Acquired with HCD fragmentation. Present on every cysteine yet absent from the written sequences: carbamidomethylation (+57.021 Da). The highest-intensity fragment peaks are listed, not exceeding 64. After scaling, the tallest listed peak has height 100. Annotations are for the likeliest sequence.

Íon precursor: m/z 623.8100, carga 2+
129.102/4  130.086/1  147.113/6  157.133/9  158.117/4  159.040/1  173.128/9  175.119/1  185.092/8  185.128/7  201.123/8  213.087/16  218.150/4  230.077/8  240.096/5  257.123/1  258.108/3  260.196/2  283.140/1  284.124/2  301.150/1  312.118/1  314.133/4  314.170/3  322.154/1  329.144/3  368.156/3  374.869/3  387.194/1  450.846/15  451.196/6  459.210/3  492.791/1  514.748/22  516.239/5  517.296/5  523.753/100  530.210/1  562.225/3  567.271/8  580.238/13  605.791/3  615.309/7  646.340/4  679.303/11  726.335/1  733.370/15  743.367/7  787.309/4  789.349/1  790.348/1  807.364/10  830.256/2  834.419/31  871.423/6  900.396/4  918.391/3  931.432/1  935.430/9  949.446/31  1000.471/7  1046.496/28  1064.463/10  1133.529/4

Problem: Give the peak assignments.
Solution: 147.113 -> y1 +K, 260.196 -> y2 +I, 517.296 -> y4 +EQ, 646.340 -> y5 +E, 733.370 -> y6 +S, 834.419 -> y7 +T, 949.446 -> y8 +D, 1046.496 -> y9 +P, 523.753 -> y9²⁺, 1133.529 -> y10 +S, 567.271 -> y10²⁺, 201.123 -> b2 +LS, 129.102 -> y1-H2O, 130.086 -> y1-NH3, 931.432 -> y8-H2O, 514.748 -> y9-H2O²⁺, 173.128 -> a2, 185.092 -> internal SP, 213.087 -> internal PD, 240.096 -> internal EQ-H2O, 258.108 -> internal EQ, 314.133 -> internal PDT, 530.210 -> internal PDTSE

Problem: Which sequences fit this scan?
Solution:
1. LSPDTSEEQIK	confident, 99%

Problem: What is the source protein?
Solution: Heterogeneous nuclear ribonucleoprotein D-like (HNRNPDL, O14979), residues 240 to 250.

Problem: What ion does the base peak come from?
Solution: Assignment for m/z 523.753: y9²⁺, i.e. the last 9 residues (PDTSEEQIK), charge 2+.

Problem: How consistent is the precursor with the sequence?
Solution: m/z (calc) = 623.8117; error = -2.7 ppm.

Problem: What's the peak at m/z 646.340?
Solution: For m/z 646.340, the assignment is y5: the last 5 residues (EEQIK), charge 1+.